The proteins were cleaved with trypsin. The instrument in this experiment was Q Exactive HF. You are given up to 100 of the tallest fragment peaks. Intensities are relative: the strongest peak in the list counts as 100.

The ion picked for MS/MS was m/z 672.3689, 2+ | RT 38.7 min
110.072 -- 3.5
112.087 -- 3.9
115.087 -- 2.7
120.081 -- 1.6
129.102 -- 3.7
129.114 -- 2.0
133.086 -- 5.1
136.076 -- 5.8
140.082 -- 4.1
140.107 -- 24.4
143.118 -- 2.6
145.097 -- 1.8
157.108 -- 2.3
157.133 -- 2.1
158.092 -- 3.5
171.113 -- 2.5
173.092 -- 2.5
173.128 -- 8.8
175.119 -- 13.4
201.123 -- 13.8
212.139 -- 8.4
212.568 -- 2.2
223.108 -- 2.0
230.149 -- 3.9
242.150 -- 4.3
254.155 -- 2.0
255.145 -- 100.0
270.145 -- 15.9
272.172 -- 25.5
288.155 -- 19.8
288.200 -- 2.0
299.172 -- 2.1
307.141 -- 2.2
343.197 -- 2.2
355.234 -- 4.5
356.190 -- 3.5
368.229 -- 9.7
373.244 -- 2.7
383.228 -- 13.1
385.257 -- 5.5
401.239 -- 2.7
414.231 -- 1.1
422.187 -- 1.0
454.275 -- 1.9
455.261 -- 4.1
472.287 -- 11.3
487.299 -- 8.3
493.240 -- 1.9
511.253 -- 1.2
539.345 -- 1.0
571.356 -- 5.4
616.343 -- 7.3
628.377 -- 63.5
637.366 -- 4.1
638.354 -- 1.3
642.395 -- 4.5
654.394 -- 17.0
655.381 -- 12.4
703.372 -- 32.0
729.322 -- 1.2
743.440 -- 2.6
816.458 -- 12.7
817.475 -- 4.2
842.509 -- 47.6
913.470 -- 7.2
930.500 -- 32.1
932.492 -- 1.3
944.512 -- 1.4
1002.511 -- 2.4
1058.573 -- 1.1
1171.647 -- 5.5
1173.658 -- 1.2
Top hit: ATGK[Propionyl]NLSEAQLR, 90%
Modified residues: propionylation on K4 | Chemical formula: C56H98N18O20 | Share of listed intensity explained: 22% | Bond coverage: 8 of 11 | Measured neutral mass: 1342.723 Da | Order taken from the database: A1-T2, G3-K4, A9-Q10
Fragment assignments: {"immonium R-NH3": 112.087, "immonium R": 129.114, "a2": 145.097, "y1-H2O": 157.108, "y1-NH3": 158.092, "b2": 173.092, "y1": 175.119, "y2": 288.200, "internal-TGK[Propionyl]": 343.197, "b7-NH3++": 356.190, "b4": 414.231, "y4": 487.299, "b5-NH3": 511.253, "y5": 616.343, "y6": 703.372, "y7": 816.458, "y8-NH3": 913.470, "y8": 930.500, "y10": 1171.647}